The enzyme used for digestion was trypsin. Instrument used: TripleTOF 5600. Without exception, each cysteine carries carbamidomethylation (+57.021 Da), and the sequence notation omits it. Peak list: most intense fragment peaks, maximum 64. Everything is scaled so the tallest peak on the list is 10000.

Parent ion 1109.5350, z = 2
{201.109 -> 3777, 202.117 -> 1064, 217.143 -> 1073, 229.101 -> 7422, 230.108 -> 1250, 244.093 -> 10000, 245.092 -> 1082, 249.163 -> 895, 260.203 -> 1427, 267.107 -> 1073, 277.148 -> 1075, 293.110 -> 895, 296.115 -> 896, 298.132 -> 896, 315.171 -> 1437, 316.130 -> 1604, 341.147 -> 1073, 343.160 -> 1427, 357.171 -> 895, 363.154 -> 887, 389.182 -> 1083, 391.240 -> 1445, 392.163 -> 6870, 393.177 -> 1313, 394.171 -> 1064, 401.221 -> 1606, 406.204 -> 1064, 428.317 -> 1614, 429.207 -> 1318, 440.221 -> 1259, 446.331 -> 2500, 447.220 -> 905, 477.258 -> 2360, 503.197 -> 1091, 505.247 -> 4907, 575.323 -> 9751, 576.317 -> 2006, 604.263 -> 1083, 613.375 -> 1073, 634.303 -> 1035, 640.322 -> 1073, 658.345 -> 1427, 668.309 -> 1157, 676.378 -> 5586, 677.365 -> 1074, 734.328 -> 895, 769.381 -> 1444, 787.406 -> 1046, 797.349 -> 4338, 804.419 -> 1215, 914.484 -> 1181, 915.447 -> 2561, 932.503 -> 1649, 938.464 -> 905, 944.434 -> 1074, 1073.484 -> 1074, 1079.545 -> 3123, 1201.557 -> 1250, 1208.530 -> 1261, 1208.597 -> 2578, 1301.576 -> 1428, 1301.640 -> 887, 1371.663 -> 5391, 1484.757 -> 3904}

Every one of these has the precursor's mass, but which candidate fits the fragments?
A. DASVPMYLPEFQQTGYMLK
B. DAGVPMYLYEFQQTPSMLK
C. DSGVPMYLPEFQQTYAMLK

B
Count the b and y ions that match: 1 for A, 14 for B and 1 for C.

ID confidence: 0.99
Matched peaks: int PM-CO 201.109, int PM 229.101, b3+ 244.093, a4+ 315.171, b4+ 343.160, y3+ 391.240, int PMY 392.163, b5+ 440.221, int PMYL 505.247, y5+ 575.323, y6+ 676.378, b7+ 734.328, y7-NH3+ 787.406, y7+ 804.419, y8-H2O+ 914.484, y8-NH3+ 915.447, y8+ 932.503, y15++ 938.464, y9+ 1079.545, y10+ 1208.597, y11+ 1371.663, y12+ 1484.757